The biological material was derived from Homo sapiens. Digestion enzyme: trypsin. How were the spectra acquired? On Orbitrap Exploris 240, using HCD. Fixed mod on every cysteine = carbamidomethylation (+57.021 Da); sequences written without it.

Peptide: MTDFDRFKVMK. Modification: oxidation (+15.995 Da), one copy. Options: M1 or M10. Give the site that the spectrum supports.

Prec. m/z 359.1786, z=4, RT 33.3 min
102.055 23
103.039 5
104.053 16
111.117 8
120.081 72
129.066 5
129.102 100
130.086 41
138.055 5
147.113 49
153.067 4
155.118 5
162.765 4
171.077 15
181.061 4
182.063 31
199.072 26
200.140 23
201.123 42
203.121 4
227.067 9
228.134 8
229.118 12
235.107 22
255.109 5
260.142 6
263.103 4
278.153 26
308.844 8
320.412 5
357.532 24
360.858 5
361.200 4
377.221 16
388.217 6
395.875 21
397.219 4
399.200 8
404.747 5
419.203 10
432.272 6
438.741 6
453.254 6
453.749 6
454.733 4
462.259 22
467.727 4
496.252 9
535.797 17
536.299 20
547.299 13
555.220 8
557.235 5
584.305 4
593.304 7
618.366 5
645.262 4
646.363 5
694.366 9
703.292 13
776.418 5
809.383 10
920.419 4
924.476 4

Judged by y2 at 278.153, y8(3+) at 357.532 and y7(2+) at 462.259, the fit is to M1 and not to M10. The modified residue is M1: M[Oxidation]TDFDRFKVMK.

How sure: 99%
Fragment assignments: 104.05 -> immonium M; 120.08 -> immonium F; 129.10 -> y1-H2O; 130.09 -> y1-NH3; 147.11 -> y1; 260.14 -> y2-H2O; 278.15 -> y2; 357.53 -> y8(3+); 377.22 -> y3; 395.88 -> y9(3+); 404.75 -> y6(2+); 419.20 -> FDR internal; 432.27 -> RFK internal; 453.25 -> y7-H2O(2+); 453.75 -> y7-NH3(2+); 462.26 -> y7(2+); 535.80 -> y8(2+); 536.30 -> y8(2+) isotope; 547.30 -> DRFK internal; 584.31 -> y9-H2O(2+); 593.30 -> y9(2+)